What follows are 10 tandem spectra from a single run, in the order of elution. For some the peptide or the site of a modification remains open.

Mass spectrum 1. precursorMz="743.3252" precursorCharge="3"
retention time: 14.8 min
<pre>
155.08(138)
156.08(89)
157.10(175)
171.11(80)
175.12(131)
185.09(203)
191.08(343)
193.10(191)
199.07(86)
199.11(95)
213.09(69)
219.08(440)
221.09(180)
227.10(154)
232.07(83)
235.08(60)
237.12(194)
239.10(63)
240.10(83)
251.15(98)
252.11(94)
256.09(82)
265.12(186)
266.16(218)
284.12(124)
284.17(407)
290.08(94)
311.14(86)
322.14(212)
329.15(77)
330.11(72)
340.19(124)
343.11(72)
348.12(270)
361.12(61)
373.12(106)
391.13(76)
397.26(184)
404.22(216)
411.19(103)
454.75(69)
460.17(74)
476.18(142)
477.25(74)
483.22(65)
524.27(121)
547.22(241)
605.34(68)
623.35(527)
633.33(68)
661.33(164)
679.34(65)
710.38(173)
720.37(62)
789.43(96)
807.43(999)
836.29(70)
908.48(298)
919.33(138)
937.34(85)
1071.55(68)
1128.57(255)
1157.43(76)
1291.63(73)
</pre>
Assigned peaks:
623.35 y5
710.38 y6 +S
807.43 y7 +P
404.22 y7^2
219.08 b2 +M[Oxidation]A
348.12 b3 +E
476.18 b4 +Q
547.22 b5 +A
605.34 y5-18
789.43 y7-18
155.08 b2-64
284.12 b3-64
330.11 b3-18
483.22 b5-64
191.08 a2
311.14 internal-AEQ-18
322.14 internal-TYG
329.15 internal-AEQ
411.19 internal-EPSP
Peptide: M[Oxidation]AEQAC[Carbamidomethyl]TTYGYEPSPKLHE
Match probability: 90%
Alternative assignments: none
Bond coverage: 7 of 18; Observed mass: 2226.954 Da

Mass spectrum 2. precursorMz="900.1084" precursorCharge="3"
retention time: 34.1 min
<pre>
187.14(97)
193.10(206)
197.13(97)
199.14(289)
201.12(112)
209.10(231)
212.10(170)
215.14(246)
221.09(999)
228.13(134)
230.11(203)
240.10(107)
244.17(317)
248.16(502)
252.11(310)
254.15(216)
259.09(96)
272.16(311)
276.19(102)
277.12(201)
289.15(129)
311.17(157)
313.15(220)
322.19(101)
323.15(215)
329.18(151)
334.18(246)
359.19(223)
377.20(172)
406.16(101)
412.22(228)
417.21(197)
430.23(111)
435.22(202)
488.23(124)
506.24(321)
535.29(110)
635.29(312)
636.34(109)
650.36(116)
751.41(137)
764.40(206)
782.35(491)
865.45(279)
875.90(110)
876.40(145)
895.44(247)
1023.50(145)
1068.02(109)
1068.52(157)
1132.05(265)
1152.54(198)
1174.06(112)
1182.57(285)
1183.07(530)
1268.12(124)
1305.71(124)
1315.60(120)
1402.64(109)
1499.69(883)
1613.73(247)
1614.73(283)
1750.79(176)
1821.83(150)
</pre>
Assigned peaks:
248.16 y2 +TK
377.20 y3 +E
506.24 y4 +E
635.29 y5 +E
782.35 y6 +F
895.44 y7 +L
1023.50 y8 +Q
1152.54 y9 +E
1315.60 y10 +Y
1402.64 y11 +S
1499.69 y12 +P
1613.73 y13 +N
1750.79 y14 +H
875.90 y14^2
1821.83 y15 +A
1068.02 y18^2 +TVI
1132.05 y20^2 +GA
1182.57 y21^2 +T
221.09 b2 +YG
334.18 b3 +I
435.22 b4 +T
359.19 y3-18
488.23 y4-18
1174.06 y21-17^2
417.21 b4-18
193.10 a2
187.14 internal-IT-28
197.13 internal-IT-18
201.12 internal-TV
209.10 internal-AH
212.10 internal-NP
215.14 internal-IT
230.11 internal-TGA
252.11 internal-HN
254.15 internal-GIT-18
259.09 internal-EE
272.16 internal-GIT
277.12 internal-FE
322.19 internal-IAH
323.15 internal-AHN
329.18 internal-GITG
406.16 internal-FEE
876.40 y14^2 iso1
1068.52 y18^2 iso1
1183.07 y21^2 iso1
1614.73 y13 iso1
Peptide: YGITGATVIAHNPSYEQLFEEETK via the M+1 peak
Match probability: 90%
Alternative assignments: none
Bond coverage: 18 of 23; Observed mass: 2697.303 Da (M+1 peak)

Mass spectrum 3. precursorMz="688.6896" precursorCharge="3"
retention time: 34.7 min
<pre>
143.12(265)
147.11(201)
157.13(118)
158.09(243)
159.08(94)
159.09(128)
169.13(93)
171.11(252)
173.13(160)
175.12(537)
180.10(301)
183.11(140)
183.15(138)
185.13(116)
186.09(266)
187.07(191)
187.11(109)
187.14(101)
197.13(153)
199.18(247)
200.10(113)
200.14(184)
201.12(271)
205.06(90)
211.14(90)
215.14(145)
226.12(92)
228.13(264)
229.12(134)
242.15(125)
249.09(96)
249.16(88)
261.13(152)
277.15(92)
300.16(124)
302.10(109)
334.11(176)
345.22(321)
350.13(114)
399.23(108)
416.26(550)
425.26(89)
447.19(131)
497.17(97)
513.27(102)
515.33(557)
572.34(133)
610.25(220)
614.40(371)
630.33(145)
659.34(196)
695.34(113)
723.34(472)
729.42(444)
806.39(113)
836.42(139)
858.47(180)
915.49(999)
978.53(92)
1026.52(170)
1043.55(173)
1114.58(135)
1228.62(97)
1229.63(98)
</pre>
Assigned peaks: none
Peptide: not identified
Observed mass: 2063.047 Da

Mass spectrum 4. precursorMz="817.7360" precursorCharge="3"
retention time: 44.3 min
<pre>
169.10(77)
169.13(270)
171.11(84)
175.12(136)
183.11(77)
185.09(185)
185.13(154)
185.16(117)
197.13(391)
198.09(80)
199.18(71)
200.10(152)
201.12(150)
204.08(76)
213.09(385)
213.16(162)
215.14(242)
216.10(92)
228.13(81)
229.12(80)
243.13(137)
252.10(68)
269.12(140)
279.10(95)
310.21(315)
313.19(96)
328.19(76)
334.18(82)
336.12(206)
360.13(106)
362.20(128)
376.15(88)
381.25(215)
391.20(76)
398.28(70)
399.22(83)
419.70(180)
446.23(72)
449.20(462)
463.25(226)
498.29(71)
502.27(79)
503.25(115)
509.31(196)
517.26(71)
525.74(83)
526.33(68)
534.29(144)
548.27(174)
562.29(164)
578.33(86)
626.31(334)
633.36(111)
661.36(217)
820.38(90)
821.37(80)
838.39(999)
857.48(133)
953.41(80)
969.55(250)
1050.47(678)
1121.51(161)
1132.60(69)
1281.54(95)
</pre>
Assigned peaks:
362.20 y3 +NTK
463.25 y4 +T
626.31 y5 +Y
838.39 y7 +PD
419.70 y7^2
953.41 y8 +D
1050.47 y9 +P
525.74 y9^2
1121.51 y10 +A
1281.54 y11 +C[Carbamidomethyl]
171.11 b2 +LG
334.18 b3 +Y
449.20 b4 +D
562.29 b5 +I
661.36 b6 +V
857.48 b8 +PV
446.23 y4-17
820.38 y7-18
821.37 y7-17
534.29 a5
633.36 a6
169.10 internal-AP
169.13 internal-VP-28
185.09 internal-PD-28
185.13 internal-LA
185.16 internal-IV-28
197.13 internal-VP
198.09 internal-TN-18
200.10 internal-AQ
201.12 internal-DI-28
213.09 internal-PD
213.16 internal-IV
216.10 internal-TN
229.12 internal-DI
279.10 internal-YD
310.21 internal-IVP
313.19 internal-LAQ
328.19 internal-DIV
336.12 internal-GYD
360.13 internal-AQC[Carbamidomethyl]
376.15 internal-PDY
381.25 internal-PVLA
509.31 internal-PVLAQ
Peptide: LGYDIVPVLAQC[Carbamidomethyl]APDPDYTNTK via the M+1 peak
Match probability: 95%
Alternative assignments: none
Bond coverage: 14 of 21; Observed mass: 2450.186 Da (M+1 peak)

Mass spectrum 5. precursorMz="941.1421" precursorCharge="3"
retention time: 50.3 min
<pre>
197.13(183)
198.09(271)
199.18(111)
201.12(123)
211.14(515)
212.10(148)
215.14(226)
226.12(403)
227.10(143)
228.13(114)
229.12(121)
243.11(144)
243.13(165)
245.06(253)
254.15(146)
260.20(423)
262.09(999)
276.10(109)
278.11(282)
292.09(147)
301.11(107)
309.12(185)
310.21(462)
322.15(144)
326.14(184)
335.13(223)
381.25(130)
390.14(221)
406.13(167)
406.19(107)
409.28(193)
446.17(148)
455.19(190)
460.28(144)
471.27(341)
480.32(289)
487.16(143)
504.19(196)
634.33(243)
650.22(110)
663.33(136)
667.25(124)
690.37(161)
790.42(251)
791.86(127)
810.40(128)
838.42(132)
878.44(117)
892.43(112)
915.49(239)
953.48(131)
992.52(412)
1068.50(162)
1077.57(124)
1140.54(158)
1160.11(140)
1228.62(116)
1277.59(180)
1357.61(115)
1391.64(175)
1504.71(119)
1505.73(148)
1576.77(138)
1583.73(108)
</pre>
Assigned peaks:
260.20 y2 +IK
460.28 y4 +AE
690.37 y6 +TE
892.43 y8 +SD
1140.54 y10 +FT
1277.59 y11 +H
1391.64 y12 +N
1504.71 y13 +I
992.52 y18^2
262.09 b2 +NM[Oxidation]
390.14 b3 +Q
198.09 b2-64
245.06 b2-17
326.14 b3-64
310.21 internal-PIV
335.13 internal-GYN
409.28 internal-PIVV
480.32 internal-PIVVA
1505.73 y13 iso1
Peptide: NM[Oxidation]QGYNLPIVVAINHFTSDTEAEIK via the M+1 peak
Match probability: 85%
Alternative assignments: something else, probability 15%
Bond coverage: 11 of 24; Observed mass: 2820.404 Da (M+1 peak)

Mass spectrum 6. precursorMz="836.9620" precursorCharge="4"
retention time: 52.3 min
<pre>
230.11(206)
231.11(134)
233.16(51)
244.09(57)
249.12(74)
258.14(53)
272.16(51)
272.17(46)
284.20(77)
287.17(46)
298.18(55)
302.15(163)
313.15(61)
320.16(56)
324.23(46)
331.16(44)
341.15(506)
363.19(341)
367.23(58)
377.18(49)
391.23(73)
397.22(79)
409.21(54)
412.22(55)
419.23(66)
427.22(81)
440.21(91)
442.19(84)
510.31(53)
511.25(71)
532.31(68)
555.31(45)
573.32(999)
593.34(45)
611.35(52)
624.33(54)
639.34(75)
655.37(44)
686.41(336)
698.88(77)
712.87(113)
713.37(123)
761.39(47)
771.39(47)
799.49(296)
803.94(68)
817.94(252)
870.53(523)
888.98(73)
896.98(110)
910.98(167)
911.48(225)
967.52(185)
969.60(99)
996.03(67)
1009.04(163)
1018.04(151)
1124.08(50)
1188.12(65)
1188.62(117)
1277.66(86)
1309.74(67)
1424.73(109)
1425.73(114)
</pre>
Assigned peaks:
363.19 y3 +SEK
573.32 y5 +PI
287.17 y5^2
686.41 y6 +L
799.49 y7 +I
870.53 y8 +A
969.60 y9 +V
1309.74 y12 +PDQ
655.37 y12^2
249.12 b2 +FT
320.16 b3 +A
419.23 b4 +V
532.31 b5 +L
1277.66 b12
639.34 b12^2
1424.73 b13 +F
712.87 b13^2
761.39 b14^2 +P
817.94 b15^2 +L
910.98 b16^2 +W
967.52 b17^2 +L
1018.04 b18^2 +T
1124.08 b20^2 +PD
1188.12 b21^2 +Q
258.14 y2-18
555.31 y5-18
231.11 b2-18
302.15 b3-18
1009.04 b18-18^2
391.23 a4
230.11 internal-TAG
244.09 internal-DQ
272.16 internal-TAV
284.20 internal-AVL
298.18 internal-PIS
324.23 internal-ILP
341.15 internal-PDQ
397.22 internal-PLW
427.22 internal-LTPD
440.21 internal-PDQV
442.19 internal-TPDQ
510.31 internal-PLWL
511.25 internal-PDQVA
611.35 internal-PLWLT
624.33 internal-PDQVAI
713.37 b13^2 iso1
911.48 b16^2 iso1
1188.62 b21^2 iso1
1425.73 b13 iso1
Peptide: FTAVLIEHTAGHFPLWLTPDQVAILPISEK via the M+1 peak
Match probability: 99%
Alternative assignments: none
Bond coverage: 18 of 29; Observed mass: 3343.819 Da (M+1 peak)

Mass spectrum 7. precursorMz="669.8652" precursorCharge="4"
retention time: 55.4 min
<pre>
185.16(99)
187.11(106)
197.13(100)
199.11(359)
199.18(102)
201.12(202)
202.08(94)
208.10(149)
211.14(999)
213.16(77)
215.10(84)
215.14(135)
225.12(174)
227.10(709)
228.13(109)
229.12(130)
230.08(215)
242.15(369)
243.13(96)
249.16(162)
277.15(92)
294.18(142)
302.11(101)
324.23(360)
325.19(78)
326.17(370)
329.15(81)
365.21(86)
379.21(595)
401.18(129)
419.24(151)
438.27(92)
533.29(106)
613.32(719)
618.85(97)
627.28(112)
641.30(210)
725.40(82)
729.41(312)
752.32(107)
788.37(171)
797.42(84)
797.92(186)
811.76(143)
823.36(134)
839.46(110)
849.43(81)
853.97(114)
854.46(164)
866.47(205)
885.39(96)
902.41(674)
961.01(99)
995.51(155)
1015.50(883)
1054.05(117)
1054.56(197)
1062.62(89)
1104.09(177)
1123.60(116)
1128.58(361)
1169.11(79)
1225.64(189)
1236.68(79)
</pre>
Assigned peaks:
533.29 y4
729.41 y6 +PV
365.21 y6^2
866.47 y7 +H
995.51 y8 +E
1123.60 y9 +K
1236.68 y10 +I
618.85 y10^2
797.42 y13^2 +EEV
853.97 y14^2 +L
961.01 y16^2 +DV
1054.05 y17^2 +W
242.15 b2 +LQ
849.43 y7-17
225.12 b2-17
797.92 y13^2 iso1
854.46 y14^2 iso1
1054.56 y17^2 iso1
Peptide: LQPEVWDVLEEVIKEHPVMLNR via the M+3 peak
Match probability: 90%
Alternative assignments: none
Bond coverage: 11 of 21; Observed mass: 2675.432 Da (M+3 peak)

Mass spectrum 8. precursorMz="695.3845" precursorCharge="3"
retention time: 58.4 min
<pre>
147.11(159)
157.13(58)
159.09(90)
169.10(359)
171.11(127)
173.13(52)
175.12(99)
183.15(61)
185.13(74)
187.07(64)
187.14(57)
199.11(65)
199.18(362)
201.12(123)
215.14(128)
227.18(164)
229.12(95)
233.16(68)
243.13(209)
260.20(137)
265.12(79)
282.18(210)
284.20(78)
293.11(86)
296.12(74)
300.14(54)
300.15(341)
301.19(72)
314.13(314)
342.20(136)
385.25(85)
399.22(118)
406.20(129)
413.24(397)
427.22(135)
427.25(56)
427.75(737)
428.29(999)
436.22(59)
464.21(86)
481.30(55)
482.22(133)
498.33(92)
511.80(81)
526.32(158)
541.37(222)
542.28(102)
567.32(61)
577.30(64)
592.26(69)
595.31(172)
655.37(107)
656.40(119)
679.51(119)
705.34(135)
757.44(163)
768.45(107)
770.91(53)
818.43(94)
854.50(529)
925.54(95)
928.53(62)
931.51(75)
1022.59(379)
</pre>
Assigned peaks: none
Peptide: unidentified
Observed mass: 2083.132 Da

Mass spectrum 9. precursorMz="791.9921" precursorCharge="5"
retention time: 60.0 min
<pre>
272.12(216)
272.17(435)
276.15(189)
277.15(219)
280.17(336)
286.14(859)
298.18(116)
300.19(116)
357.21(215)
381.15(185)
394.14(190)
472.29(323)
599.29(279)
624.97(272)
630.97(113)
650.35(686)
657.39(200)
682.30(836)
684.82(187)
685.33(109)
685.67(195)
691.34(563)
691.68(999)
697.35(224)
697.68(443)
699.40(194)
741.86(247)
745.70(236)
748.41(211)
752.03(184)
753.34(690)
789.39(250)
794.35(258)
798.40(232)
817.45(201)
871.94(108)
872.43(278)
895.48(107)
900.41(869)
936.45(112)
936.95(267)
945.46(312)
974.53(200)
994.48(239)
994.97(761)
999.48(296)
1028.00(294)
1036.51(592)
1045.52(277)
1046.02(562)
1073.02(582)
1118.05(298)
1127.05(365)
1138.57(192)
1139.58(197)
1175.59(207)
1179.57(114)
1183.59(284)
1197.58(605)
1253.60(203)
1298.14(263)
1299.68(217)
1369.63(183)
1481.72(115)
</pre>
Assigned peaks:
276.15 y2 +EK
682.30 y6
753.34 y7 +A
900.41 y8 +F
999.48 y9 +V
1197.58 y11 +PT
599.29 y11^2
381.15 b3 +ENH
794.35 b6 +WQV
945.46 b15^2
1045.52 b17^2 +VT
697.35 b17^3
1127.05 b18^2 +Y
1183.59 b19^2 +L
789.39 b19^3
1179.57 y11-18
871.94 b14-18^2
936.45 b15-18^2
936.95 b15-17^2
1036.51 b17-18^2
1118.05 b18-18^2
280.17 internal-PTV-18
298.18 internal-PTV
697.68 b17^3 iso1
872.43 b14-18^2 iso1
1046.02 b17^2 iso1
Peptide: ENHWQVKPDRDLLEEVTYLVEYPTVFAGSFDEK via the M+2 peak
Match probability: 90%
Alternative assignments: none
Bond coverage: 12 of 32; Observed mass: 3954.924 Da (M+2 peak)

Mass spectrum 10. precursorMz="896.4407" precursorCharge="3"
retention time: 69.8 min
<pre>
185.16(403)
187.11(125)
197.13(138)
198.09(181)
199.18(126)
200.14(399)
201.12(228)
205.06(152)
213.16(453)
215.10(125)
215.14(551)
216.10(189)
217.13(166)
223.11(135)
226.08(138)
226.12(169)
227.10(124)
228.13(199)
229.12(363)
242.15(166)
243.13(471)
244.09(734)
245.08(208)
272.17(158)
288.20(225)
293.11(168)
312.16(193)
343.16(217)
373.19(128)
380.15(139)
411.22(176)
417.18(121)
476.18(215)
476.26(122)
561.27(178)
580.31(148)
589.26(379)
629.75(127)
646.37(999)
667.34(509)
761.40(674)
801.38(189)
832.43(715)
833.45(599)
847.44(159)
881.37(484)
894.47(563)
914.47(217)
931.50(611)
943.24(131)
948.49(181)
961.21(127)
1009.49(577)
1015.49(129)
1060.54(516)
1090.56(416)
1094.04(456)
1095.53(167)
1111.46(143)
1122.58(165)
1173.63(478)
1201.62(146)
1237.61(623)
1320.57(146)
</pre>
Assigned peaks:
288.20 y2 +LR
580.31 y4 +YE
667.34 y5 +S
894.47 y7 +NL
1009.49 y8 +D
1122.58 y9 +L
1237.61 y10 +D
205.06 b2 +M[Oxidation]G
476.18 b5 +AEA
589.26 b6 +I
881.37 b8 +YE
561.27 a6
343.16 internal-LDN
380.15 internal-SYE
Peptide: M[Oxidation]GAEAIYELLQNVDLDNLSYELR via the M+2 peak
Match probability: 55%
Alternative assignments: M[Oxidation]GAEAIYELLQN[Deamidated]VDLDNLSYELR via the M+1 peak, probability 25%; M[Oxidation]GAEAIYELLQ[Deamidated]NVDLDNLSYELR via the M+1 peak, probability 15%
The 1 Da shift has two readings: isotope or deamidation.
Observed mass: 2686.300 Da (M+2 peak)

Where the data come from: The sample was digested using trypsin. Instrument: Q Exactive; fragmentation: HCD.